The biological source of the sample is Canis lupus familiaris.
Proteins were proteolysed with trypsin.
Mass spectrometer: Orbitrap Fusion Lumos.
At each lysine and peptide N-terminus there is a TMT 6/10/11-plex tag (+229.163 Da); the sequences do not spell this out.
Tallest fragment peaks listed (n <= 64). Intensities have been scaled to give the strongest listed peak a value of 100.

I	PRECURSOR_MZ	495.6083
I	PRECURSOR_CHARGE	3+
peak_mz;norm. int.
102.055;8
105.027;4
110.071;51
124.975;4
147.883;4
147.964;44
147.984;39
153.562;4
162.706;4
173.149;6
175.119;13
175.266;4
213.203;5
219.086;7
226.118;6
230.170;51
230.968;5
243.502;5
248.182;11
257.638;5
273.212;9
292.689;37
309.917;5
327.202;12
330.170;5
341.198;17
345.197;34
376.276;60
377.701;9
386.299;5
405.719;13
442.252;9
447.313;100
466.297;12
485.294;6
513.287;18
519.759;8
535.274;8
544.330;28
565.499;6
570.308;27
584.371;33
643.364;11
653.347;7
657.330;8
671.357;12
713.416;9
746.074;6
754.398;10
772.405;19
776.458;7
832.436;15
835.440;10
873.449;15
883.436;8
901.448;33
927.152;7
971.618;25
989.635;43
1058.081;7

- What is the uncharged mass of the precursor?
  The neutral mass is 1483.803 Da, from (m/z − 1.00728) × 3.

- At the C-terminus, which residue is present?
  It is lysine (K).

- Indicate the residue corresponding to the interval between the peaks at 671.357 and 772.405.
  Observed difference: 101.048. Matching residue: threonine (T). Residue mass: 101.048.

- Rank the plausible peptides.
  DPAGTTEHAK
Estimated confidence: 99%

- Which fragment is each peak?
  - 376.276: y1+
- 447.313: y2+
- 584.371: y3+
- 292.689: y3++
- 713.416: y4+
- 345.197: b1+
- 442.252: b2+
- 513.287: b3+
- 570.308: b4+
- 671.357: b5+
- 772.405: b6+
- 901.448: b7+
- 519.759: b8++
- 653.347: b5-H2O+
- 754.398: b6-H2O+
- 883.436: b7-H2O+
- 485.294: a3+
- 643.364: a5+
- 873.449: a7+
- 226.118: int PAG
- 102.055: imm(E)
- 110.071: imm(H)
- 230.170: tag ion

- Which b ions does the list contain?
  b1, b2, b3, b4, b5, b6, b7 and b8.

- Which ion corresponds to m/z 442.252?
  At m/z 442.252 the ion is b2+, which denotes the first 2 residues (DP), charge 1+.

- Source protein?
  PALM2 and AKAP2 fusion (PALM2AKAP2, A0A8I3NMJ8), residues 997 to 1006; number of other genes with the same peptide: 7.